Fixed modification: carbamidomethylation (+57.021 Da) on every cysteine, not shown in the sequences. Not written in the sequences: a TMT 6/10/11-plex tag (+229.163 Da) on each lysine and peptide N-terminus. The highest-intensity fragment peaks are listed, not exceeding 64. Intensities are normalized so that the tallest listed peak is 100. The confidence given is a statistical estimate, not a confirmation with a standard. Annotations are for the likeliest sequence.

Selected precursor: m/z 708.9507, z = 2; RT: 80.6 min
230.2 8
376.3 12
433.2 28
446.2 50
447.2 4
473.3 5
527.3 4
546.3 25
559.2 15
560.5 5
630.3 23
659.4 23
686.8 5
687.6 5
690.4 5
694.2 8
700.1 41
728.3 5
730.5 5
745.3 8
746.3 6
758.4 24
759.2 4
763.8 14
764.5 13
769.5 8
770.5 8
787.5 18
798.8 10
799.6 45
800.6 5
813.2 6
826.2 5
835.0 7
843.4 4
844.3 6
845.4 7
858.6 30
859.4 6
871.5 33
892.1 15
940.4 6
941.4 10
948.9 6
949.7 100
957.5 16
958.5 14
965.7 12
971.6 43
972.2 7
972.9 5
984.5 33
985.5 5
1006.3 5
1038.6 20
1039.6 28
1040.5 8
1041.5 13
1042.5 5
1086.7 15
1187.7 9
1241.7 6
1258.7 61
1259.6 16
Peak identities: 376.3 [y1], 433.2 [y2], 546.3 [y3], 659.4 [y4], 787.5 [y5], 858.6 [y6], 971.6 [y7], 1086.7 [y8], 446.2 [b2], 559.2 [b3], 630.3 [b4], 758.4 [b5], 871.5 [b6], 984.5 [b7], 1041.5 [b8], 770.5 [y5-NH3], 843.4 [a6], 700.1 [parent-H2O²⁺], 447.2 [b2 13C], 759.2 [b5 13C], 859.4 [y6 13C], 985.5 [b7 13C], 1042.5 [b8 13C]
Shortlist: {"TDIAQLLGK": "99%"}
Modifications: only the fixed ones
Calculated mass: 1415.8754 Da
Precursor error: +8.1 ppm
Share of listed intensity explained: 46%
Backbone bonds with an ion: 8 of 8
Protein: Fructose-bisphosphate aldolase class 1 (fbaB, P0A991)
Position in protein: 2-10
Observed mass: 1415.887 Da

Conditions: Sample source (organism): Escherichia coli. Conditions of this sample: strain: DH5-alpha; material: cell lysate digest; medium: LB broth. Digestion of the proteins employed trypsin. Tandem mass spectra were obtained on Orbitrap Fusion by means of CID fragmentation. MS2 resolution: low (0.5 m/z tolerance).